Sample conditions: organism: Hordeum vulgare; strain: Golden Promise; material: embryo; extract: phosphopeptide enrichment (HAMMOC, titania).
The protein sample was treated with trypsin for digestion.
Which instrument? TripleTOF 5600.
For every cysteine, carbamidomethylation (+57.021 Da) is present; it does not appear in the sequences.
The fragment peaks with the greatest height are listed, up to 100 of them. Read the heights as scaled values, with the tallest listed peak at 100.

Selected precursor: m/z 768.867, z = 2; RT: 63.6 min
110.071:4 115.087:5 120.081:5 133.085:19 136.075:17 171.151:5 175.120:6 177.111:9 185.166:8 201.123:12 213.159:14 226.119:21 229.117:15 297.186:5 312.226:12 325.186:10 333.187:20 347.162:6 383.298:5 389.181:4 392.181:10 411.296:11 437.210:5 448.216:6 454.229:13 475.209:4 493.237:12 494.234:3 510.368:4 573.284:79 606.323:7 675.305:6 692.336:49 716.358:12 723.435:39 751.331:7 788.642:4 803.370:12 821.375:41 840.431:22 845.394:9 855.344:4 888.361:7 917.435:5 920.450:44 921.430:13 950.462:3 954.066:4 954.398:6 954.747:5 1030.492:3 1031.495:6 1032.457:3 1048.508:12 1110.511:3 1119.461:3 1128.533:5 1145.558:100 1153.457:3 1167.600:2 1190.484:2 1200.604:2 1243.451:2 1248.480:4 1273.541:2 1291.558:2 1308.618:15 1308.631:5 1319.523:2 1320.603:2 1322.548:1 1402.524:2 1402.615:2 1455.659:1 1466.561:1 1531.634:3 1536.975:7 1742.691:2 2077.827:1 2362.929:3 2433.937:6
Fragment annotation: 175.120 [y1 +R] | 333.187 [y3 +TG] | 448.216 [y4 +D] | 692.336 [y6 +PF] | 821.375 [y7 +E] | 920.450 [y8 +V] | 1048.508 [y9 +Q] | 1145.558 [y10 +P] | 573.284 [y10(2+)] | 1308.618 [y11 +Y] | 229.117 [b2 +DL] | 392.181 [b3 +Y] | 716.358 [b6 +PQV] | 845.394 [b7 +E] | 675.305 [y6-NH3] | 803.370 [y7-H2O] | 1030.492 [y9-H2O] | 1031.495 [y9-NH3] | 1128.533 [y10-NH3] | 201.123 [a2] | 226.119 [internal PQ] | 325.186 [internal PQV] | 389.181 [internal YPQ] | 454.229 [internal PQVE] | 120.081 [imm F] | 136.075 [imm Y]
Rank 1: DLYPQVEPFDTGR
Confidence in the match: 99%
Chemical formula: C69H101N17O23; Theoretical neutral mass: 1535.7256 Da; Backbone bonds with an ion: 9 of 12; Observed mass: 1535.719 Da